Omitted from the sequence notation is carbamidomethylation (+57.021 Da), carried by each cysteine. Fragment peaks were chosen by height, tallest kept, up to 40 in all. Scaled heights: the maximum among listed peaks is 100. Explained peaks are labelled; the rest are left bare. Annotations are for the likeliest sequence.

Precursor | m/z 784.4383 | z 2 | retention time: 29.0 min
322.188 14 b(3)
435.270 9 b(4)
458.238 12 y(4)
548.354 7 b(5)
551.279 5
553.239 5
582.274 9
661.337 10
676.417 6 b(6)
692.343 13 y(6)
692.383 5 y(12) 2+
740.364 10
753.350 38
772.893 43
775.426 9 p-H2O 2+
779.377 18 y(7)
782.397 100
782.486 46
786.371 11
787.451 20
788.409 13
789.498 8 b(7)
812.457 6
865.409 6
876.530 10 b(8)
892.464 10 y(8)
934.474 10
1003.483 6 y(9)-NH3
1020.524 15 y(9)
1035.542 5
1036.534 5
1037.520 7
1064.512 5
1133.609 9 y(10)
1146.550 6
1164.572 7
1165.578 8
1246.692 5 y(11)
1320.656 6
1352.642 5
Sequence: LAHLLQLSPHPEGR
Confidence in the match: 0.99
Modified residues: none; Formula: C70H114N22O19; Calculated monoisotopic mass: 1566.8631 Da; Precursor error: -0.6 ppm; Cleavages seen: 8 of 13; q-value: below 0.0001; Precursor neutral mass: 1566.862 Da

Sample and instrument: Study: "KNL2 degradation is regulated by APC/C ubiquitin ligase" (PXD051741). The biological material was derived from Arabidopsis thaliana. Recorded for this sample: extract: IgG bead affinity purification, in-gel tryptic digest. Protease: trypsin. Measured on maXis.